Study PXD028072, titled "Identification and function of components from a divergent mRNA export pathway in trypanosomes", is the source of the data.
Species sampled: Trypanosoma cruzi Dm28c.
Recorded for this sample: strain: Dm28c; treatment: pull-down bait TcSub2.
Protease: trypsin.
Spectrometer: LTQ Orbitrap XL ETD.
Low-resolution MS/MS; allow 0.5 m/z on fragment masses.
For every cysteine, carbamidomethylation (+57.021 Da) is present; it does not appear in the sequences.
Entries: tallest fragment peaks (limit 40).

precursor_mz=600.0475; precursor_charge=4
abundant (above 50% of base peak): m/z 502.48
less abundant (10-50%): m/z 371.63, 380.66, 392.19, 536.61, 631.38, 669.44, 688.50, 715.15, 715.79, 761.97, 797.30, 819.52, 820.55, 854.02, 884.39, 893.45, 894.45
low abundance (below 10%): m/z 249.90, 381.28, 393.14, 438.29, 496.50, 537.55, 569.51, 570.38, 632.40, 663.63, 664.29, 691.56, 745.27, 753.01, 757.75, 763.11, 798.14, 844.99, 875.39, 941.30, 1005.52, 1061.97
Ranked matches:
- (fo)-LLHWISDNRETEDEDQLKK (good)
PTMs: formylation on the N-terminus; Precursor mass error: +0.0 ppm; Intensity explained: 69%; Source protein: Uncharacterized protein (TCDM_06825, V5BFQ6); Location: 197-215
Peak identities: y5 = 631.38, y12^3 = 502.48, y14^2 = 854.02, y16^3 = 669.44, y17^3 = 715.15, b3 = 392.19, b5 = 691.56, b7 = 893.45, b12^2 = 761.97, b13^2 = 819.52, b14^2 = 884.39, b15^2 = 941.30, b16^2 = 1005.52, b17^2 = 1061.97, y14-H2O^2 = 844.99, b11-H2O^2 = 688.50, y6^2 or b6-H2O^2 = 380.66, b3+i = 393.14, y5+i = 632.40, b7+i = 894.45